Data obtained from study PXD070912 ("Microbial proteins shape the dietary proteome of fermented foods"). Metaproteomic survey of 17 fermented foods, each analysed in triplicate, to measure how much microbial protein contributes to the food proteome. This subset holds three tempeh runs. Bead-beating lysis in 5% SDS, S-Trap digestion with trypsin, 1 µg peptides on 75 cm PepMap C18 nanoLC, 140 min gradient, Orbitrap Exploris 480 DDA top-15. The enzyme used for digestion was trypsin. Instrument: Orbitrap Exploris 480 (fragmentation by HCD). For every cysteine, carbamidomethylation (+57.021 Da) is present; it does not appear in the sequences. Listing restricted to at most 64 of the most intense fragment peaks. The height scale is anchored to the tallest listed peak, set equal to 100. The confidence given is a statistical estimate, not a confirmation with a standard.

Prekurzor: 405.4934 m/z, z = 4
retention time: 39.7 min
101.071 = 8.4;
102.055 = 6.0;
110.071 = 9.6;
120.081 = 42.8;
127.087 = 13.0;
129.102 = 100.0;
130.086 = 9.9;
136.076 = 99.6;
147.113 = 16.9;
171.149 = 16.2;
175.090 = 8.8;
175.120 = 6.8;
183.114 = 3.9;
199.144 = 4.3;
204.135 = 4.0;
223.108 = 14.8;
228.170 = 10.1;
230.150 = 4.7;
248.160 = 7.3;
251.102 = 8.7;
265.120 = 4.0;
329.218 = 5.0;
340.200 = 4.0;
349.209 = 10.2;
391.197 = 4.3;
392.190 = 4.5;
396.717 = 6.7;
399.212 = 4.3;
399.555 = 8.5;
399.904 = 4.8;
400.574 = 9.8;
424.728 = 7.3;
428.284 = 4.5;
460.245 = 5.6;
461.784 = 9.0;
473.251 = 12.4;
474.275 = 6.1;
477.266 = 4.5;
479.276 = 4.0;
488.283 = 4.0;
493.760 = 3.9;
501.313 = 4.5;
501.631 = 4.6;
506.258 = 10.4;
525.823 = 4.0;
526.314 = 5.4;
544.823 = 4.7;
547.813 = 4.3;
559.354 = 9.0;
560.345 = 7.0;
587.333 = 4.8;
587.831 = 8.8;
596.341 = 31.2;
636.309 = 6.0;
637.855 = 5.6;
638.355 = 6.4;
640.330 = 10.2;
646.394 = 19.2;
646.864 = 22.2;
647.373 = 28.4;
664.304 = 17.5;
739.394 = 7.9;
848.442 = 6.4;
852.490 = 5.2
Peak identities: 101.071 -> Imm-Q | 129.102 -> y1-18 | 130.086 -> y1-17 | 136.076 -> Imm-Y | 147.113 -> y1 | 171.149 -> a2 | 199.144 -> b2 | 230.150 -> y2-18 | 248.160 -> y2 | 329.218 -> internal-VKT | 340.200 -> internal-PGGK | 349.209 -> y3 | 391.197 -> internal-VYQ | 428.284 -> b4 | 460.245 -> y4-17 | 474.275 -> y13^3 | 477.266 -> y4 | 547.813 -> y10^2 | 587.333 -> y11-18^2 | 587.831 -> y11-17^2 | 596.341 -> y11^2 | 637.855 -> y12-18^2 | 638.355 -> y12-17^2 | 640.330 -> y5 | 646.864 -> y12^2 | 739.394 -> y6 | 852.490 -> y7
Match: VVKTPGGKLVYQTTK
Est. probability: 99%
Alternative assignments: none close
Mods: none | Mass error: -0.6 ppm | Intensity explained: 55% | Cleavages seen: 11 of 14 | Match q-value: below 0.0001